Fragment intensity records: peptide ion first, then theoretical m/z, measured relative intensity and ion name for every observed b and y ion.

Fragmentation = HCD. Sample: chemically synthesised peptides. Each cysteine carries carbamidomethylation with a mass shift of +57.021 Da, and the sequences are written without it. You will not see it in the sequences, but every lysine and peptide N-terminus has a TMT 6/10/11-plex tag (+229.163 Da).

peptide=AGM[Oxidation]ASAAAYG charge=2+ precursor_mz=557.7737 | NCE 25
239.103 51 y(2)
310.140 6 y(3)
505.264 1 b(3)
576.301 3 b(4)
663.333 5 b(5)
734.370 16 b(6)
805.408 30 b(7)
876.445 100 b(8)

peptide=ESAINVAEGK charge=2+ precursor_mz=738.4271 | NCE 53
359.213 77 b(1)
376.276 9 y(1)
433.297 18 y(2)
446.245 100 b(2)
517.282 69 b(3)
562.340 5 y(3)
630.366 20 b(4)
633.377 4 y(4)
732.445 2 y(5)
744.409 21 b(5)
843.477 2 b(6)

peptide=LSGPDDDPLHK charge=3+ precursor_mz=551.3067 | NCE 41
257.171 97 y(2)^2
313.713 12 y(3)^2
343.254 28 b(1)
362.239 13 y(4)^2
376.276 100 y(1)
419.753 2 y(5)^2
430.286 23 b(2)
477.266 2 y(6)^2
487.308 43 b(3)
513.335 93 y(2)
626.419 18 y(3)
655.333 1 y(10)^2
699.387 27 b(5)
723.471 13 y(4)
814.414 28 b(6)
838.498 2 y(5)
929.441 81 b(7)
1026.494 3 b(8)
1139.578 4 b(9)

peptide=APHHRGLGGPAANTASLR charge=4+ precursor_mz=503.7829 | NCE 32
175.119 8 y(1)
301.207 5 b(1)
371.547 14 b(9)^3
375.235 21 y(3)
403.898 6 b(10)^3
427.577 21 b(11)^3
446.272 27 y(4)
489.271 4 b(13)^3
499.796 4 b(7)^2
528.307 4 b(8)^2
547.320 20 y(5)
556.817 100 b(9)^2
605.344 5 b(10)^2
640.862 74 b(11)^2
661.363 21 y(6)
676.381 36 b(12)^2
732.400 8 y(7)
733.402 19 b(13)^2
803.437 4 y(8)

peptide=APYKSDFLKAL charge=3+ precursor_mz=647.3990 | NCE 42
132.102 1 y(1)
203.139 1 y(2)
301.207 100 b(1)
398.260 4 b(2)
459.794 8 b(4)^2
503.310 3 b(5)^2
560.397 24 y(3)
560.824 76 b(6)^2
561.323 38 b(3)
634.358 16 b(7)^2
673.481 13 y(4)
690.437 6 y(8)^2
690.900 13 b(8)^2
771.968 3 y(9)^2
820.495 45 y(10)^2
918.581 1 b(4)
935.576 6 y(6)
1022.608 11 y(7)
1120.640 4 b(6)
1267.709 3 b(7)
1380.793 1 b(8)

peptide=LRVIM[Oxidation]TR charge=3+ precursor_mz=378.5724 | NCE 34
175.119 86 y(1)
250.181 100 b(2)^2
268.647 3 y(4)^2
276.167 33 y(2)
299.716 16 b(3)^2
318.181 2 y(5)^2
343.254 35 b(1)
356.258 33 b(4)^2
396.231 3 y(6)^2
423.202 30 y(3)
429.775 11 b(5)^2
480.299 6 b(6)^2
499.355 2 b(2)
536.286 13 y(4)
635.354 5 y(5)

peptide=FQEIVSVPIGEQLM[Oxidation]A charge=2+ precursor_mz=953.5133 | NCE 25
237.090 22 y(2)
350.174 19 y(3)
377.239 1 b(1)
478.233 8 y(4)
505.297 2 b(2)
634.340 5 b(3)
664.297 7 y(6)
747.424 12 b(4)
846.492 26 b(5)
874.434 100 y(8)
933.524 25 b(6)
973.502 3 y(9)
1032.593 92 b(7)
1060.534 3 y(10)
1129.646 1 b(8)
1242.729 17 b(9)
1299.751 3 b(10)
1428.794 7 b(11)
1556.852 5 b(12)
1669.936 4 b(13)

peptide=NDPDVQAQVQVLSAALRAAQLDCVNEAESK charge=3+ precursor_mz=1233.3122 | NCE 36
344.213 12 b(1)
376.276 12 y(1)
459.240 100 b(2)
463.308 20 y(2)
592.350 8 y(3)
663.387 12 y(4)
671.320 35 b(4)
770.388 12 b(5)
792.430 4 y(5)
898.447 12 b(6)
906.473 8 y(6)
969.484 8 b(7)
1005.541 4 y(7)
1018.060 2 b(17)^2
1081.557 4 y(18)^2
1097.542 8 b(8)
1138.099 4 y(19)^2
1165.572 18 y(8)
1187.634 4 y(20)^2
1196.611 6 b(9)
1209.669 2 b(21)^2
1251.663 4 y(21)^2
1267.182 12 b(22)^2
1280.599 4 y(9)
1301.197 2 y(22)^2
1324.669 2 b(10)
1365.226 2 y(23)^2
1393.683 2 y(10)
1400.745 4 y(24)^2
1514.308 6 y(26)^2
1620.348 12 y(28)^2

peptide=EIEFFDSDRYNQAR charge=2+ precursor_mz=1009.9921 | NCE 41
175.119 36 y(1)
246.156 7 y(2)
359.213 100 b(1)
374.215 6 y(3)
472.297 33 b(2)
488.258 9 y(4)
505.244 11 y(8)^2
562.758 2 y(9)^2
601.339 56 b(3)
651.321 32 y(5)
709.826 3 y(11)^2
748.408 26 b(4)
807.422 17 y(6)
830.889 5 y(13)^2
887.418 5 b(12)^2
895.476 7 b(5)
1010.503 34 b(6)
1212.562 7 b(8)

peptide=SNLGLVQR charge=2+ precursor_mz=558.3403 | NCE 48
175.119 69 y(1)
303.178 10 y(2)
317.202 17 b(1)
402.246 6 y(3)
431.245 53 b(2)
515.330 3 y(4)
544.329 21 b(3)
572.352 9 y(5)
601.351 100 b(4)
685.436 5 y(6)
714.435 26 b(5)
799.478 3 y(7)
813.503 3 b(6)